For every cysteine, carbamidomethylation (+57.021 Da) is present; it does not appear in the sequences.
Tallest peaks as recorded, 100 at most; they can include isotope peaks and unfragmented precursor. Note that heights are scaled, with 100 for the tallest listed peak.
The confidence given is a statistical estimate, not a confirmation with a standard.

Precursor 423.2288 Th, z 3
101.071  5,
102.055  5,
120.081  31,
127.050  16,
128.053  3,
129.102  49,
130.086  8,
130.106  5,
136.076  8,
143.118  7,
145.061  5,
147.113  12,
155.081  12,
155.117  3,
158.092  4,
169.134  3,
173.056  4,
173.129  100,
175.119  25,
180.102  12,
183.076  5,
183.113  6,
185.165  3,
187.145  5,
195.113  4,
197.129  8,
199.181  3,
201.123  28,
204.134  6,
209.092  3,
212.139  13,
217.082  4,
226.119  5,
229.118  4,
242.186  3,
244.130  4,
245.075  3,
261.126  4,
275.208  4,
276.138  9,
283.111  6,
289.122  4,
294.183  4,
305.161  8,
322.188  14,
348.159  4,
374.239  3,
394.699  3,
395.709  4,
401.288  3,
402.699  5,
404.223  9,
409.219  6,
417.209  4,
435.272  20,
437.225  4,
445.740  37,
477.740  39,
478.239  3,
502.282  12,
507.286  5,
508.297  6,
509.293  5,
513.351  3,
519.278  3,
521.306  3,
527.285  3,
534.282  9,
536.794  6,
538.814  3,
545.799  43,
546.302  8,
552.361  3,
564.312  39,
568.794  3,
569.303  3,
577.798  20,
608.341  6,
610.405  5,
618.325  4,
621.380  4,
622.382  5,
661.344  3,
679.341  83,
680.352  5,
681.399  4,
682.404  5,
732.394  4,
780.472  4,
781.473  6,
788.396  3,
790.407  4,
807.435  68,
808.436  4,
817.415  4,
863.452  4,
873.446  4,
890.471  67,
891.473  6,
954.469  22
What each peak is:
m/z 175.12: y1
m/z 322.19: y2
m/z 435.27: y3
m/z 564.31: y4
m/z 679.34: y5
m/z 807.44: y6
m/z 404.22: y6^2
m/z 954.47: y7
m/z 477.74: y7^2
m/z 534.28: y8^2
m/z 577.80: y9^2
m/z 201.12: b2
m/z 417.21: b7^2
m/z 158.09: y1-17
m/z 305.16: y2-17
m/z 546.30: y4-18
m/z 790.41: y6-17
m/z 395.71: y6-17^2
m/z 890.47: y7-64
m/z 445.74: y7-64^2
m/z 502.28: y8-64^2
m/z 545.80: y9-64^2
m/z 568.79: y9-18^2
m/z 183.11: b2-18
m/z 173.13: a2
m/z 217.08: internal-DE-28
m/z 244.13: internal-KD
m/z 245.08: internal-DE
m/z 261.13: internal-IM[+15.9949]
m/z 276.14: internal-M[+15.9949]K
m/z 348.16: internal-SIM[+15.9949]
m/z 102.06: imm E
m/z 120.08: imm F
m/z 478.24: y7^2 13C
m/z 808.44: y6 13C
m/z 891.47: y7-64 13C
Interpretation: ISIM[+15.9949]KDELFR (prob. 0.99)
Modified residues: oxidation on M4; Monoisotopic mass: 1266.6642 Da; Share of listed intensity explained: 67%; Bond coverage: 9 of 9; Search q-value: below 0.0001; Protein match: ADP-ribosylation factor-like protein 5 (KIW84_063558, A0A9D4W9A1); Position in protein: 100-109; Order taken from the database: none

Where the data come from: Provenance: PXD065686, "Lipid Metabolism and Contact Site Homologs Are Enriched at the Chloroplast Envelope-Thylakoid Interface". Sample organism: Lathyrus oleraceus. Recorded for this sample: material: chloroplast membrane fraction; extract: sucrose gradient membrane fraction, in-gel tryptic digest. Peptides were generated by digestion with trypsin. Measured on Orbitrap Eclipse.